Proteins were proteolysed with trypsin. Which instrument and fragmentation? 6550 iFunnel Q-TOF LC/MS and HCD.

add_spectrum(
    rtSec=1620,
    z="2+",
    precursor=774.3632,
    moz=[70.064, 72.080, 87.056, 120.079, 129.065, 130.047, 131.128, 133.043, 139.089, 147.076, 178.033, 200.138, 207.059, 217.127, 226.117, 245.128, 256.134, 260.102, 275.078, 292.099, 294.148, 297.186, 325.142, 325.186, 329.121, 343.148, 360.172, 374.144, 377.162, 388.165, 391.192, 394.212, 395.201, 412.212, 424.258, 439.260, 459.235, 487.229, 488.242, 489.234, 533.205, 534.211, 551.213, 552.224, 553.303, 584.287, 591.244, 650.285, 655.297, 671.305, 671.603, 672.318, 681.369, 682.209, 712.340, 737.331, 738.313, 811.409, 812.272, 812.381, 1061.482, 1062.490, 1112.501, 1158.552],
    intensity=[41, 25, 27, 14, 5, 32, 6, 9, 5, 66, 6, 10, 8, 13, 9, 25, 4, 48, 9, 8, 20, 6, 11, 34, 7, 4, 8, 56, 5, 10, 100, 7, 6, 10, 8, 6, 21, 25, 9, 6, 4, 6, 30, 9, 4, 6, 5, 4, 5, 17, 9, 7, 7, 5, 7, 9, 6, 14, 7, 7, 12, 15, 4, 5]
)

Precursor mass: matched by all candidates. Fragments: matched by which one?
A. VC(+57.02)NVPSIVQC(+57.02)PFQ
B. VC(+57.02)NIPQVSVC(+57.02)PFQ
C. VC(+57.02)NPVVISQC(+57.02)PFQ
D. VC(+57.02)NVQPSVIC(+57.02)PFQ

Candidate B, VC(+57.02)NIPQVSVC(+57.02)PFQ. b and y ion matches: 5 for A, 11 for B, 5 for C and 5 for D.

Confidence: very strong, 99%
What each peak is: immonium P at 70.064 | immonium V at 72.080 | immonium N at 87.056 | immonium F at 120.079 | y1-H2O at 129.065 | y1-NH3 at 130.047 | immonium C(cam) at 133.043 | y1 at 147.076 | PQ internal at 226.117 | PF internal at 245.128 | b2 at 260.102 | C(+57.02)N internal at 275.078 | y2 at 294.148 | NIP internal at 325.186 | b3 at 374.144 | C(+57.02)NI internal at 388.165 | y3 at 391.192 | a4 at 459.235 | b4 at 487.229 | y4-NH3 at 534.211 | b5 at 584.287 | y5 at 650.285 | b6 at 712.340 | y6 at 737.331 | b7 at 811.409 | y9 at 1061.482 | y9 13C at 1062.490